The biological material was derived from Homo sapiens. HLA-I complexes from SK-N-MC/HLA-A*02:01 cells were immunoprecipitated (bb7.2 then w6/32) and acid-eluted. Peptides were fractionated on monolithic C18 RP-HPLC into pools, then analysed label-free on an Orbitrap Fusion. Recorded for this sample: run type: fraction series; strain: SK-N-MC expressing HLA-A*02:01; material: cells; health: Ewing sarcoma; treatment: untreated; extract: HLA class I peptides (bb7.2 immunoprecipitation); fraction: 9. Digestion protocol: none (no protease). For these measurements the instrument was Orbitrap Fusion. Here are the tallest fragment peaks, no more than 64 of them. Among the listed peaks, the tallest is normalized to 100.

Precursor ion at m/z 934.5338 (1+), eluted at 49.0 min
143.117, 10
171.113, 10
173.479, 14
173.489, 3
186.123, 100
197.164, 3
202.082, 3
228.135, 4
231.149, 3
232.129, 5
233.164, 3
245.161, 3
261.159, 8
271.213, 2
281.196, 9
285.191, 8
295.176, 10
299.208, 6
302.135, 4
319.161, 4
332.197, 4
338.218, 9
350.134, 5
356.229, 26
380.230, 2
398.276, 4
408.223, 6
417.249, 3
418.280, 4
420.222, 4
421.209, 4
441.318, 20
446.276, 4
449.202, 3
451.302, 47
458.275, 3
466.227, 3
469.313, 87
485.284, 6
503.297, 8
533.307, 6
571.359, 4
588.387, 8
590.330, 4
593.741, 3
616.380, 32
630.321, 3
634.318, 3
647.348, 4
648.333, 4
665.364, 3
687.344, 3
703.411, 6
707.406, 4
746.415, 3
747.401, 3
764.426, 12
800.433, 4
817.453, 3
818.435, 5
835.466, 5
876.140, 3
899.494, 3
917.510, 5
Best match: AVGKIFSNV
ID confidence: 99%
Modified residues: none; Error: -2.0 ppm; Share of listed intensity explained: 74%; Bond coverage: 7 of 8; Taxon: Homo sapiens; Observed mass: 933.527 Da; Residues the ladder does not order: A1-V2
Peak assignments: 143.117 (a_2) | 171.113 (b_2) | 186.123 (int(GK)) | 202.082 (int(SN)) | 228.135 (b_3) | 232.129 (y_2) | 233.164 (int(IF-CO)) | 261.159 (int(IF)) | 285.191 (int(VGK)) | 299.208 (int(GKI)) | 319.161 (y_3) | 338.218 (b_4-H2O) | 356.229 (b_4) | 398.276 (int(VGKI)) | 441.318 (a_5) | 446.276 (int(GKIF)) | 449.202 (y_4-NH3) | 451.302 (b_5-H2O) | 466.227 (y_4) | 469.313 (b_5) | 588.387 (a_6) | 616.380 (b_6) | 703.411 (b_7) | 707.406 (y_6) | 746.415 (y_7-H2O) | 747.401 (y_7-NH3) | 764.426 (y_7) | 800.433 (b_8-NH3) | 817.453 (b_8) | 917.510 (parent-NH3)